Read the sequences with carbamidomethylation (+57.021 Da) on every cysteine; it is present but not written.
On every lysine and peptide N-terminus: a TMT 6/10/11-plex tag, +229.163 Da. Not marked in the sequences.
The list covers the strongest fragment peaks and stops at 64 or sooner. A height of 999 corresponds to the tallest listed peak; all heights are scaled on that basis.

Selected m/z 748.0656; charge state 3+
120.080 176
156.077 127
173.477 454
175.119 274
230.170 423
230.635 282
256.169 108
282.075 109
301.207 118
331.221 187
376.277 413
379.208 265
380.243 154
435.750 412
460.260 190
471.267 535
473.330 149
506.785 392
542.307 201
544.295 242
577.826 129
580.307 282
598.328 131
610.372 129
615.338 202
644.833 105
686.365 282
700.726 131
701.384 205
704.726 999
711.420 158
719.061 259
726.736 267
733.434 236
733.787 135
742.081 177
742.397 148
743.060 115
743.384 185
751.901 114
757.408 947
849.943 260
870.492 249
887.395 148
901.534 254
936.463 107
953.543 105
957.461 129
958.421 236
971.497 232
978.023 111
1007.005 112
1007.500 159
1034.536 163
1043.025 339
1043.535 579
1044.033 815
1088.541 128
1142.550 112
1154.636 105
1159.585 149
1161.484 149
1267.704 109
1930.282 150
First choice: AAGDAAALAAAALAAEEDERR 0.90
Monoisotopic mass: 2241.1552 Da | Matched intensity: 35% | Cleavages seen: 12 of 20 | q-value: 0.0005 | Taxon: Chlamydomonas reinhardtii
Peak labels:
y1	175.12
y2	331.22
y3	460.26
y3²⁺	230.64
y9	1088.54
y10	1159.59
y14²⁺	743.38
y17²⁺	849.94
y20²⁺	971.50
b1	301.21
b4	544.30
b5	615.34
b6	686.37
b7	757.41
b8	870.49
b12	1154.64
b13	1267.70
b20²⁺	1034.54
y7-NH3	887.40
y8-NH3	958.42
y10-NH3	1142.55
parent-NH3³⁺	742.40
internal AAL	256.17
cleaved tag	230.17

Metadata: The sample material stems from Chlamydomonas reinhardtii. Sample details: material: extracellular vesicles from culture medium. Enzymatic digestion was performed using trypsin. Instrument: Orbitrap Fusion (fragmentation by HCD).